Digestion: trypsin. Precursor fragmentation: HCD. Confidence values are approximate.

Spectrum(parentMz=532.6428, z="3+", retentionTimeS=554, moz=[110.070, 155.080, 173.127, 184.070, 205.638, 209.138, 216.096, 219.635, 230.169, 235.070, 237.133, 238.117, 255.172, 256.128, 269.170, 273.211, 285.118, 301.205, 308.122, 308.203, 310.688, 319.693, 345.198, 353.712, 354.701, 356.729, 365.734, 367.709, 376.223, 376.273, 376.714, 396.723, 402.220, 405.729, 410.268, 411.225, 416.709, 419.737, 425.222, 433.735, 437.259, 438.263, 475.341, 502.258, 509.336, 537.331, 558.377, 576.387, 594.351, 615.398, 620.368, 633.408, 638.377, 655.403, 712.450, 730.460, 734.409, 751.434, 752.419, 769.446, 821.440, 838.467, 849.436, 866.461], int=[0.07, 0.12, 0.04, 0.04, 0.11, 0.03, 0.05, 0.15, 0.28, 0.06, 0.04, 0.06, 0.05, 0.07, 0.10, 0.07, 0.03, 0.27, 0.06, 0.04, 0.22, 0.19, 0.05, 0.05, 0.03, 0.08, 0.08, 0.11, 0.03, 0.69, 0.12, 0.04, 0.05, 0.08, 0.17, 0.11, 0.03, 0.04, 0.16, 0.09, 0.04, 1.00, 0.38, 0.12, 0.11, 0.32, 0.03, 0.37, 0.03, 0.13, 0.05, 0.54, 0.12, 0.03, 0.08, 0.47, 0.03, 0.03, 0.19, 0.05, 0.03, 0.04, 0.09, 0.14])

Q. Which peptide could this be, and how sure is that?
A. (tmt)-AHVTNNPGTVK(tmt)
Est. probability: 0.99

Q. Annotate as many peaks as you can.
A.
* 376.273 = y1
* 475.341 = y2
* 576.387 = y3
* 633.408 = y4
* 730.460 = y5
* 365.734 = y5++
* 301.205 = b1
* 438.263 = b2
* 219.635 = b2++
* 537.331 = b3
* 269.170 = b3++
* 638.377 = b4
* 319.693 = b4++
* 752.419 = b5
* 376.714 = b5++
* 866.461 = b6
* 433.735 = b6++
* 558.377 = y3-H2O
* 615.398 = y4-H2O
* 308.203 = y4-H2O++
* 712.450 = y5-H2O
* 356.729 = y5-H2O++
* 620.368 = b4-H2O
* 310.688 = b4-H2O++
* 734.409 = b5-H2O
* 367.709 = b5-H2O++
* 849.436 = b6-NH3
* 425.222 = b6-NH3++
* 502.258 = b8-NH3++
* 273.211 = a1
* 410.268 = a2
* 509.336 = a3
* 838.467 = a6
* 155.080 = internal PG
* 209.138 = internal HV-CO
* 216.096 = internal TN
* 237.133 = internal HV
* 238.117 = internal PGT-H2O
* 256.128 = internal PGT
* 110.070 = imm H
* 230.169 = whole tag

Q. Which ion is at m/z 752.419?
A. m/z: 752.419 | Ion: b5 | Description: the first 5 residues (AHVTN), charge 1+

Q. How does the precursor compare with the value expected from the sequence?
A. The mass error is -8.2 ppm, as the calculated m/z is 532.6472.

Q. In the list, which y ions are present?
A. y1, y2, y3, y4 and y5.